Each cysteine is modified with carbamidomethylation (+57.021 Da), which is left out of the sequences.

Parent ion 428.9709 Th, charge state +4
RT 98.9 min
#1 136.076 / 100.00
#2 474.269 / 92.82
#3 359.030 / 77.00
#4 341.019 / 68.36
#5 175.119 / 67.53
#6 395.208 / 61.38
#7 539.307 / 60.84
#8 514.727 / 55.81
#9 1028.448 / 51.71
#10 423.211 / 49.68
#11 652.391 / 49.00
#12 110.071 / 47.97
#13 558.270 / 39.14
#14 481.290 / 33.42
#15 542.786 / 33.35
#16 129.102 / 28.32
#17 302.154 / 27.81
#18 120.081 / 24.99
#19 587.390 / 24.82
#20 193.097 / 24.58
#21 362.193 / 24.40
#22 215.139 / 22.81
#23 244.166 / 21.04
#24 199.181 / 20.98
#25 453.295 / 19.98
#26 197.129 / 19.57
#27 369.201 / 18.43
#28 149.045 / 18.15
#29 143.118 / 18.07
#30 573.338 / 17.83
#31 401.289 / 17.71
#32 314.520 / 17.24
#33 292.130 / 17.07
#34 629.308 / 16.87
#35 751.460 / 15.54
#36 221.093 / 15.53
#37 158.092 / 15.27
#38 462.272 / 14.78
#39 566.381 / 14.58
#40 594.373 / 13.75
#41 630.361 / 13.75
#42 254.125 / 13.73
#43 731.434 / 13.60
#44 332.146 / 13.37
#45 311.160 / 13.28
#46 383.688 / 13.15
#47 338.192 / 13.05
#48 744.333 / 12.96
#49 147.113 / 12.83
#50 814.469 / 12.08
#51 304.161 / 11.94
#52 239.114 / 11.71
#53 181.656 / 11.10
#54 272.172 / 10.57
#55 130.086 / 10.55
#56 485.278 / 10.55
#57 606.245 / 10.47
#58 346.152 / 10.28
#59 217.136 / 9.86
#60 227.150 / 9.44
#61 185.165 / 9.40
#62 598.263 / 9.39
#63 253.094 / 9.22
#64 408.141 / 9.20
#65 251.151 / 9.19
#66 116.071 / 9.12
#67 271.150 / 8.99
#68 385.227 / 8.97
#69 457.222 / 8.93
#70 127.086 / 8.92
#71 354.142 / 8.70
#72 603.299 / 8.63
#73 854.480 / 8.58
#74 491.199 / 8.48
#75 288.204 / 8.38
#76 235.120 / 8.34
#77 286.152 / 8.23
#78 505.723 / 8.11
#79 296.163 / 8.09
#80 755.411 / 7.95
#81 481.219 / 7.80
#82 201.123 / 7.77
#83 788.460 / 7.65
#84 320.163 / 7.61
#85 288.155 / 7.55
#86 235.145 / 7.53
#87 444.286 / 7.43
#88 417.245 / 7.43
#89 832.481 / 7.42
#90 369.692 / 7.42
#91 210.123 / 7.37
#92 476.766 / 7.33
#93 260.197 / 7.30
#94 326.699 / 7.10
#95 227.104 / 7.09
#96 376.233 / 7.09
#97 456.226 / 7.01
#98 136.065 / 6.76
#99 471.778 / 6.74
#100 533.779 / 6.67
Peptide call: NRPILHTHDAYGYR - 99%
Molecular formula: C76H113N25O21 | Bonds covered: 10 of 13 | Protein: Probable acyl-CoA dehydrogenase FadE8 (fadE8, I6X9J0) | Protein positions: 63-76 | Observed mass: 1711.854 Da | Residues the ladder does not order: N1-R2, P3-I4, G12-Y13
Marked peaks:
110.071: immonium H
136.076: immonium Y
158.092: y1-NH3
175.119: y1
254.125: b2-NH3
271.150: b2
292.130: int AYG
354.142: int THD
362.193: b9^3+
395.208: y3
453.295: a4
476.766: b8-NH3^2+
481.290: b4
485.278: b8^2+
491.199: int HTHD
533.779: b9-H2O^2+
542.786: b9^2+
558.270: y4
566.381: a5
594.373: b5
629.308: y5
731.434: b6
744.333: y6
814.469: b7-H2O
832.481: b7
Probable second peptide in the scan: REHPTYEDIVGLER, 4+, precursor 429.22. Ions: b2 286.152, y2 304.161, y3 417.245, b3 423.211, y4 474.269, y5 573.338, b8 1028.448

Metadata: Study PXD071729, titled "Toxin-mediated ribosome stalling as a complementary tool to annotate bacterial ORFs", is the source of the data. Organism(s): Mycobacterium tuberculosis H37Rv. The proteins had been digested by trypsin. Tandem mass spectra were obtained on Orbitrap Eclipse.